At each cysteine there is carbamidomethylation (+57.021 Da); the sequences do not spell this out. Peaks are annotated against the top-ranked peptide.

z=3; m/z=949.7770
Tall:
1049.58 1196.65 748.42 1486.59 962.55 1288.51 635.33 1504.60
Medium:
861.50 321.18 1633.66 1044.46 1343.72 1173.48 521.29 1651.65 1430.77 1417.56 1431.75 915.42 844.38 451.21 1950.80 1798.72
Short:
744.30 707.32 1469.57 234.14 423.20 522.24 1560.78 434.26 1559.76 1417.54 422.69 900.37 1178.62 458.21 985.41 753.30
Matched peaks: y(2) 234.14 | y(3) 321.18 | y(4) 434.26 | y(5) 521.29 | y(6) 635.33 | y(7) 748.42 | y(8) 861.50 | y(9) 962.55 | y(10) 1049.58 | y(11) 1196.65 | y(12) 1343.72 | y(13) 1430.77 | b(5) 451.21 | b(6) 522.24 | b(8) 707.32 | b(9) 844.38 | b(9)^2 422.69 | b(10) 915.42 | b(10)^2 458.21 | b(11) 1044.46 | b(12) 1173.48 | b(13) 1288.51 | b(14) 1417.56 | b(15) 1504.60 | b(16) 1651.65 | b(17) 1798.72 | y(11)-H2O 1178.62 | b(15)-H2O 1486.59 | b(15)-NH3^2 744.30 | b(16)-H2O 1633.66 | b(19)-NH3^2 985.41
Suggested sequence: GAANHAANHAEEDESFFSTILNSLSSK (99%)
Elemental formula: C121H183N35O45 | Precursor mass error: -0.5 ppm | Protein: DUF7721 domain-containing protein (SMACR_00186, A0A8S9A4J2) | Protein positions: 77-103 | Protein's organism: Sordaria macrospora | Measured neutral mass: 2846.309 Da | Order not fixed by the main ion series: G1-H5, A7-N8, S26-K27

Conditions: In terms of species, the sample is from Sordaria macrospora. Sample conditions: strain: R19027 (wild type); genotype: wild type; genome: PRJNA391581; material: mycelium; time: 7 days; medium: BMM liquid medium; method: trypsin digestion, pH 8. Peptides were generated by digestion with trypsin.